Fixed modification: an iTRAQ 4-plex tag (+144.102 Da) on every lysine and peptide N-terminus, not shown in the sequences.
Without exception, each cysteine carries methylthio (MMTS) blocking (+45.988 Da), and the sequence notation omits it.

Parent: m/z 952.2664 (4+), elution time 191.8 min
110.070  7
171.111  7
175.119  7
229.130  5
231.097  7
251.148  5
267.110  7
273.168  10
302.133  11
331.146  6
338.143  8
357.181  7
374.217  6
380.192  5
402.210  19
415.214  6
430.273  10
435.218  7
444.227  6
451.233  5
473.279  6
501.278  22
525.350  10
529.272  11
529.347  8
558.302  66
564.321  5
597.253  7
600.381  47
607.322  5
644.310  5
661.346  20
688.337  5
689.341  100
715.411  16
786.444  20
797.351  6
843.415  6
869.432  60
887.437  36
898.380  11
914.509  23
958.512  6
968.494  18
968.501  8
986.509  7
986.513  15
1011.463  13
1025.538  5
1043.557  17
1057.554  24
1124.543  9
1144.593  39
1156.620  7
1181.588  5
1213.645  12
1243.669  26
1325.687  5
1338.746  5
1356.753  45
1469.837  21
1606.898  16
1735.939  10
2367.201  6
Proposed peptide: QEVGMPTVAVGLITEAMQAEHILVTEQADAVALAR
Estimated probability: 99%
Formula: C162[13C]3H277N44[15N]O53S2 | Calculated mass: 3804.9876 Da | Backbone bonds with an ion: 25 of 34 | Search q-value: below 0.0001 | Protein: NADH:flavin oxidoreductase/NADH oxidase (DN052_14770, A0A2W1KKF6) | Protein positions: 291-325 | Protein's organism: Acidithiobacillus ferrooxidans | Observed mass: 3805.036 Da | Residues the ladder does not order: P6-T7, T14-A19, A32-A34
Peaks accounted for:
* 110.070 = immonium H
* 171.111 = int VA
* 175.119 = y1
* 229.130 = y2-NH3
* 231.097 = int TE
* 267.110 = int EH
* 273.168 = b1
* 302.133 = int TEA
* 331.146 = int AMQ
* 374.217 = a2
* 380.192 = int EHI
* 402.210 = b2
* 430.273 = y4
* 451.233 = int AEHI
* 473.279 = a3
* 501.278 = b3
* 529.347 = y5
* 558.302 = b4
* 600.381 = y6
* 661.346 = a5
* 689.341 = b5
* 715.411 = y7
* 786.444 = y8
* 869.432 = b7-H2O
* 887.437 = b7
* 914.509 = y9
* 958.512 = a8
* 968.501 = b8-H2O
* 986.509 = b8
* 1025.538 = y10-H2O
* 1043.557 = y10
* 1057.554 = b9
* 1144.593 = y11
* 1156.620 = b10
* 1213.645 = b11
* 1243.669 = y12
* 1325.687 = y25^2
* 1338.746 = y13-H2O
* 1356.753 = y13
* 1469.837 = y14
* 1606.898 = y15
* 1735.939 = y16
* 2367.201 = y22

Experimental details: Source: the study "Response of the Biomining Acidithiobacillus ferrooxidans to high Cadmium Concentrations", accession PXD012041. The sample was taken from Acidithiobacillus ferrooxidans ATCC 53993. Sample details: strain: ATCC 53993; material: cells; itraq mix: control (114), adapted to 100 mM CdSO4 (115), 60 min shock in 75 mM CdSO4 (116). Protease: trypsin. Analysis was carried out on TripleTOF 5600.